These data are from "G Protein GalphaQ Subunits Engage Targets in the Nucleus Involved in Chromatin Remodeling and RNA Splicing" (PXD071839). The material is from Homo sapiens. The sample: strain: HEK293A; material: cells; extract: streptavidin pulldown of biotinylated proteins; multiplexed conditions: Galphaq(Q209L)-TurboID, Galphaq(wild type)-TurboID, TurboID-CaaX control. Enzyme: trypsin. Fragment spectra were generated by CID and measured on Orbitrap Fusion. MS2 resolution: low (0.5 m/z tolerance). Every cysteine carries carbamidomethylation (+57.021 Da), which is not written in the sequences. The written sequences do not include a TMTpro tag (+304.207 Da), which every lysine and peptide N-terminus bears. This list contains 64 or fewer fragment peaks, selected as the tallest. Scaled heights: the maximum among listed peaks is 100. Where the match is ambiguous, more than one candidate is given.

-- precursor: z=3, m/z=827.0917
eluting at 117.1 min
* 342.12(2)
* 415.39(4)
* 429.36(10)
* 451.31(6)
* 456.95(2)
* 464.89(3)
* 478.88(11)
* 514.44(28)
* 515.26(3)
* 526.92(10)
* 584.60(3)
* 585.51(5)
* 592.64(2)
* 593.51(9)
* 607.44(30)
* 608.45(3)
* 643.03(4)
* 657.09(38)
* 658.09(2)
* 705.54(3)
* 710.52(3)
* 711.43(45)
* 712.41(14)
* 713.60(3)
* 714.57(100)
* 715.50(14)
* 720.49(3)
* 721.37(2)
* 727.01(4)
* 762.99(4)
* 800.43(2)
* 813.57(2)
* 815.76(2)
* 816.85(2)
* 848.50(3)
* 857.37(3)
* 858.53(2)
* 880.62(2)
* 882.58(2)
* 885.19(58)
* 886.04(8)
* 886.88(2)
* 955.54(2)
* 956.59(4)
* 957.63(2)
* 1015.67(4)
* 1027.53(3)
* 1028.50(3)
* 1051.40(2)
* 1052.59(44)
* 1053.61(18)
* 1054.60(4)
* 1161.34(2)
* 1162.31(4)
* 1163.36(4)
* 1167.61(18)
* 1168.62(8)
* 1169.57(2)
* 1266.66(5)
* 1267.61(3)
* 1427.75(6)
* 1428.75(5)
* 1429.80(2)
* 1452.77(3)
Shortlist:
1) HMFHVAWVDPEDPYK, probability 99%
Molecular formula: C104[13C]14H169N23[15N]4O29S; Theoretical neutral mass: 2478.2651 Da; Precursor mass error: -4.8 ppm; Share of listed intensity explained: 81%; Cleavages seen: 10 of 14; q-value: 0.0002; Taxon: Homo sapiens; Precursor neutral mass: 2478.253 Da
Peak annotations:
b9²⁺	714.57
b12²⁺	885.19
y3	711.43
y6	1052.59
b8²⁺	657.09
b7²⁺	607.44
b6²⁺	514.44
y6 13C	1053.61
y7	1167.61
y3 13C	712.41
b5²⁺	478.88
b4²⁺	429.36
y6²⁺	526.92
y7 13C	1168.62
y1	451.31
b9	1427.75
y8	1266.66
b9 13C	1428.75
y9²⁺	727.01
b5	956.59
y8 13C	1267.61
b4	857.37
b6	1027.53
b3	720.49
b9-H2O²⁺	705.54
y9	1452.77
b6 13C	1028.50
y12²⁺	880.62
y5	955.54
b5 13C	957.63
b4 13C	858.53